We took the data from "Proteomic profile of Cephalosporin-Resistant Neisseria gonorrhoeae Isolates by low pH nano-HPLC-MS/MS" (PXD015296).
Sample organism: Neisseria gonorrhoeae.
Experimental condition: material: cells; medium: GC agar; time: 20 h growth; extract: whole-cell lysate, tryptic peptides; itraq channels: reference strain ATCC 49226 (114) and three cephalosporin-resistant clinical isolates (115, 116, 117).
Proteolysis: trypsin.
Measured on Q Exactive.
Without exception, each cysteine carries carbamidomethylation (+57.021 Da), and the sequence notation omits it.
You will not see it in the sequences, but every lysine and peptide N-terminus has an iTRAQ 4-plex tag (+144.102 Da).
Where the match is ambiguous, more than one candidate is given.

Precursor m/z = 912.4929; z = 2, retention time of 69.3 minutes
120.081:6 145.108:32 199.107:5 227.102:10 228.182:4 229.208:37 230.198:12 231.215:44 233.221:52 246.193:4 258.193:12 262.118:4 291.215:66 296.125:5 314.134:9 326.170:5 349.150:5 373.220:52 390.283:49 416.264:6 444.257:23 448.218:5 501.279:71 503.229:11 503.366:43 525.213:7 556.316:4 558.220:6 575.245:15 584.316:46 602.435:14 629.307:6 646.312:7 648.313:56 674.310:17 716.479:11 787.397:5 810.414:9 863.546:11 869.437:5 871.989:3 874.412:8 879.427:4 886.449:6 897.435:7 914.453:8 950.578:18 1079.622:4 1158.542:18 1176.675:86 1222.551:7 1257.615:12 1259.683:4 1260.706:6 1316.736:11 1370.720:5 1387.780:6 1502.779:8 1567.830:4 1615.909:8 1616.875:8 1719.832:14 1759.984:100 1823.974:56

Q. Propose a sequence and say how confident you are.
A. IDAGM[Oxidation]PESFNVLVK
Probability correct: 0.99

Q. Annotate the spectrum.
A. y1 at 291.215, y2 at 390.283, y3 at 503.366, y4 at 602.435, y5 at 716.479, y6 at 863.546, y7 at 950.578, y8 at 1079.622, y9 at 1176.675, b1 at 258.193, b2 at 373.220, b3 at 444.257, b4 at 501.279, b5 at 648.313, b7 at 874.412, b10 at 1222.551, y11-CH4SO at 1316.736, b5-CH4SO at 584.316, b7-CH4SO at 810.414, b11-CH4SO at 1257.615, a1 at 230.198, a3 at 416.264, p at 1823.974, internal PE-CO at 199.107, internal PE at 227.102, internal FN at 262.118, internal PES-H2O at 296.125, internal PES at 314.134, internal SFN at 349.150, internal SFNV at 448.218, internal PESFN at 575.245, internal PESFNV at 674.310, imm(F) at 120.081, tag ion at 145.108

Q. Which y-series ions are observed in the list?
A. y1, y2, y3, y4, y5, y6, y7, y8 and y9.

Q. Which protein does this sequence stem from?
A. DNA-directed RNA polymerase subunit beta (rpoB, Q5F5R5), residues 1365 to 1378.